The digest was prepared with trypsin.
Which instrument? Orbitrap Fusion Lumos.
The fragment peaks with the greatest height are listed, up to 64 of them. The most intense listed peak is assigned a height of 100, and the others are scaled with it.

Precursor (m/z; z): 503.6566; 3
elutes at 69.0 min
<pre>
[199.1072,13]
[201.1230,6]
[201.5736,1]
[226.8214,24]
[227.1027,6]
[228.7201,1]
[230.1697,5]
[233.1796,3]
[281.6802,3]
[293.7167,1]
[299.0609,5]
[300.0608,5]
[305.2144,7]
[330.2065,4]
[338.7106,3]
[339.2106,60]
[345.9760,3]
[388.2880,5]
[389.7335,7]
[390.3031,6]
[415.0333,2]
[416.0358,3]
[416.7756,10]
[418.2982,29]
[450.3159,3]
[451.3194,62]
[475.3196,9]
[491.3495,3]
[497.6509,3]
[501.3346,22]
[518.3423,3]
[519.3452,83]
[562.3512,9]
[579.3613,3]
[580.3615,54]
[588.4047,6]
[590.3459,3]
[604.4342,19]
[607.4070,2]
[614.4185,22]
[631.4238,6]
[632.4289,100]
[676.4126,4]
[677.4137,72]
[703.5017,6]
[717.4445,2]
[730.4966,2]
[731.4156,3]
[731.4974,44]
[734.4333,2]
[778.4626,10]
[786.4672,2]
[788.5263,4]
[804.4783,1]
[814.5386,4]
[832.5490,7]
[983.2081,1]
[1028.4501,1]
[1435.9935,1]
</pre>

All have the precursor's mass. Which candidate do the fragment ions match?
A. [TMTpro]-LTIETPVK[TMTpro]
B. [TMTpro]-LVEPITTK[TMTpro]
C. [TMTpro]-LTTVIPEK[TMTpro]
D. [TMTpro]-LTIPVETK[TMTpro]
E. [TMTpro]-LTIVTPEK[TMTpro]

E
Series b and y, matched ions: 4 for A, 2 for B, 7 for C, 4 for D and 11 for E.

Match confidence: 99%
Matched peaks: b3 = 632.4289, b2 = 519.3452, y3 = 677.4137, y1 = 451.3194, y3²⁺ = 339.2106, y2 = 580.3615, b4 = 731.4974, b1 = 418.2982, b3-H2O = 614.4185, b2-H2O = 501.3346, a3 = 604.4342, internal TP = 199.1072, y4 = 778.4626, y2-H2O = 562.3512, b5 = 832.5490, whole tag = 305.2144, y4²⁺ = 389.7335, internal PE = 227.1027, a1 = 390.3031, internal VT = 201.1230, a4 = 703.5017, b5-H2O = 814.5386, y3-H2O²⁺ = 330.2065, a2 = 491.3495, precursor-H2O³⁺ = 497.6509, y2-H2O²⁺ = 281.6802
Another precursor seems to contribute: [TMTpro]-AVLESVGVK[TMTpro] (3+, m/z 503.99): b2 = 475.3196, b3 = 588.4047, y3 = 607.4070, b4 = 717.4445, b5 = 804.4783